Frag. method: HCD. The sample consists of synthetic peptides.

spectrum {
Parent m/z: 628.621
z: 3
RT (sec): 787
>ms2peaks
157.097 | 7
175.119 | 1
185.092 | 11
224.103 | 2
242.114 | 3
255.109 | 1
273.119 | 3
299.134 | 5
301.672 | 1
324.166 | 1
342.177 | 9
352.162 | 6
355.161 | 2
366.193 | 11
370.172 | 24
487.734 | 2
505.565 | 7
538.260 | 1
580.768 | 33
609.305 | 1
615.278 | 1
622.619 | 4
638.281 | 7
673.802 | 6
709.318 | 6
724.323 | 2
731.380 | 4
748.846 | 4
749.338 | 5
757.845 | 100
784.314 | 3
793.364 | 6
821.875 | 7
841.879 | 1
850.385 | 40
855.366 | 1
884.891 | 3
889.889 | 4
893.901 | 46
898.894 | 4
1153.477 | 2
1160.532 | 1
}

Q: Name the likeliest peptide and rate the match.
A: {"PSGGAPAADGEQDERSPSR": "99%"}

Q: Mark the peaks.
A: a2+ at 157.10, y1+ at 175.12, b2+ at 185.09, b3-H2O+ at 224.10, b3+ at 242.11, int. SGGA at 273.12, b4+ at 299.13, y5++ at 301.67, y3-NH3+ at 342.18, b5-H2O+ at 352.16, int. PAAD at 355.16, y6++ at 366.19, b5+ at 370.17, y8++ at 487.73, b7+ at 538.26, y10++ at 580.77, b8+ at 609.31, parent-H2O+++ at 622.62, y11++ at 638.28, y12++ at 673.80, y13++ at 709.32, b9+ at 724.32, y6+ at 731.38, y14-H2O++ at 748.85, y14-NH3++ at 749.34, y14++ at 757.85, y15++ at 793.36, y16++ at 821.88, y17-NH3++ at 841.88, y17++ at 850.39, b18++ at 855.37, y18-H2O++ at 884.89, y18++ at 893.90, b13+ at 1153.48, y10+ at 1160.53